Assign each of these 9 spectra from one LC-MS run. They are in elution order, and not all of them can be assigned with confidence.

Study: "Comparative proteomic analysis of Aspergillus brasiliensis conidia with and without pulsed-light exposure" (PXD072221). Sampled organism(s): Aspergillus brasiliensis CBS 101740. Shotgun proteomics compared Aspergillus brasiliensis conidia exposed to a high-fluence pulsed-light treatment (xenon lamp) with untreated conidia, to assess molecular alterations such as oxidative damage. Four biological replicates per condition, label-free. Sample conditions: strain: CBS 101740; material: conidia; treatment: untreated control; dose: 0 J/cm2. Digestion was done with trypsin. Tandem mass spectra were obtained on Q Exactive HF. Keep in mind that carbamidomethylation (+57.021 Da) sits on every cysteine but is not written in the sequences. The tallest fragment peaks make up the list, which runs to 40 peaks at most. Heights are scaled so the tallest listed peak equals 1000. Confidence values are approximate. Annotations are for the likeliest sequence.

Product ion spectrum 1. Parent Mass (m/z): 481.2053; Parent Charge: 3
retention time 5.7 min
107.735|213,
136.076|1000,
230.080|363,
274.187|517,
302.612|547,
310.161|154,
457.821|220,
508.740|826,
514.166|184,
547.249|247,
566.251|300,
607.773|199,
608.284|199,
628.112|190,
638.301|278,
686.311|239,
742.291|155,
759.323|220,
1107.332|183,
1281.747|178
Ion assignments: imm Y at 136.076; y8^2 at 508.740; y4 at 547.249; y9^2 at 566.251; y6-NH3 at 742.291; y6 at 759.323
Peptide matches: {"YM[+15.9949]DTRPDEQDR": "strong"}

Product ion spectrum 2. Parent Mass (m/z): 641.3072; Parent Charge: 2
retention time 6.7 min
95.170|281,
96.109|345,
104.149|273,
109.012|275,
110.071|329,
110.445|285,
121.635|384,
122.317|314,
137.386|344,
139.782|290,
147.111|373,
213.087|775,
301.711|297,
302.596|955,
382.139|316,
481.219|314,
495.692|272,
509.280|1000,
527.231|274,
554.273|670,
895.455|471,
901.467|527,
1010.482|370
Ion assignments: imm H at 110.071; y1 at 147.111; y4 at 509.280; y10^2 at 554.273; y8 at 895.455; y9 at 1010.482
Peptide matches: {"SSPDSAEVPHQK": "strong"}

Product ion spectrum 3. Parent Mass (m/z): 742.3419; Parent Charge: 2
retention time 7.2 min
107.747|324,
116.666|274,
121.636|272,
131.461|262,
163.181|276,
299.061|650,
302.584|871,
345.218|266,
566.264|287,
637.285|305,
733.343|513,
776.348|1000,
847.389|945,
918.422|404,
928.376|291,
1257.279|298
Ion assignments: b5 at 566.264; b6 at 637.285; p-H2O^2 at 733.343; y7 at 776.348; y8 at 847.389; y9 at 918.422
Peptide matches: {"ELADHAAPSSNSER": "weak"}

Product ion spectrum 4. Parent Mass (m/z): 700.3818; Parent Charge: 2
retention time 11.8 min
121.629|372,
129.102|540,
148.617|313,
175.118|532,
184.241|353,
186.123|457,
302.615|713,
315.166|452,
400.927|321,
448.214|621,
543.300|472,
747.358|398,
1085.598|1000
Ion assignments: y1 at 175.118; b2 at 186.123; b3 at 315.166; y4 at 448.214; y10^2 at 543.300; y7 at 747.358; y10 at 1085.598
Peptide matches: {"GKEPLKLADGSER": "strong"}

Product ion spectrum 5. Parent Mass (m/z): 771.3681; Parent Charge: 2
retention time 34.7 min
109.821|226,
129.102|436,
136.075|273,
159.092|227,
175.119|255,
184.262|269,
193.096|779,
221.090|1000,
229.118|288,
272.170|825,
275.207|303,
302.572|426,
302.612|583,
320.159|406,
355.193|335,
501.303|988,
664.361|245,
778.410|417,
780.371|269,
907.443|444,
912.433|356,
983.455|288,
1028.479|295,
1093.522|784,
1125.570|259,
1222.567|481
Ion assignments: y1-H2O at 129.102; imm Y at 136.075; imm W at 159.092; a2 at 193.096; b2 at 221.090; int(VE) at 229.118; y2 at 275.207; b3 at 320.159; int(PEK) at 355.193; y4 at 501.303; y5 at 664.361; y6 at 778.410; y7 at 907.443; y8 at 1093.522; y9 at 1222.567
Peptide matches: {"GYVEWENYPEKK": "very strong"}

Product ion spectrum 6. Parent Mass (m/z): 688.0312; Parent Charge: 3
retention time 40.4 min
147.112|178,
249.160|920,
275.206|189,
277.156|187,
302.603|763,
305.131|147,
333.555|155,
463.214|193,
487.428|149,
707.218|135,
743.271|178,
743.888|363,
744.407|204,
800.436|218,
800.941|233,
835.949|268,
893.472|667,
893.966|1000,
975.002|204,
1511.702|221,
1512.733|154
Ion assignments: y1 at 147.112; a2 at 249.160; y2 at 275.206; b2 at 277.156; b4 at 463.214; y13^2 at 743.888; y14^2 at 800.436; y14^2 M+1 at 800.941; y15^2 at 835.949; y16^2 at 893.472; y16^2 M+1 at 893.966; y17^2 at 975.002
Peptide matches: {"LYDALSIRPDASQDEIKK": "strong"}

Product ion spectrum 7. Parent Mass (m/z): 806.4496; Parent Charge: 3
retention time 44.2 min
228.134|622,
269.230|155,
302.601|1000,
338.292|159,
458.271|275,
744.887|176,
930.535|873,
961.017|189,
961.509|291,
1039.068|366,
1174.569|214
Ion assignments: b2 at 228.134; y4 at 458.271; y8 at 930.535; y17^2 at 961.017; y19^2 at 1039.068; b11 at 1174.569
Peptide matches: {"INLGVGAYRDDKGKPYVLPSVR": "strong"}

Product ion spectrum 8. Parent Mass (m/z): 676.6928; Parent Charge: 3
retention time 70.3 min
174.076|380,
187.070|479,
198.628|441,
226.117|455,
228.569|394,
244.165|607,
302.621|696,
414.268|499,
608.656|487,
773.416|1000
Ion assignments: b2 at 187.070; int(PQ) at 226.117; y2 at 244.165; y4 at 414.268; y7 at 773.416
Peptide matches: {"ADTPQSIVDLSKPFDGLPK": "weak"}

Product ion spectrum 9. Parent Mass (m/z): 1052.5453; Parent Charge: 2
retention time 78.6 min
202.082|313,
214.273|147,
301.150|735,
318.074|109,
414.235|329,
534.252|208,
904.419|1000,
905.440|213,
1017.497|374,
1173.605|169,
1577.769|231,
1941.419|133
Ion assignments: b2 at 202.082; b3 at 301.150; b4 at 414.235; y5 at 534.252; y8 at 904.419; y9 at 1017.497; y14 at 1577.769
Peptide matches: {"SNVIIFEQGVLPCISNEGK": "strong"}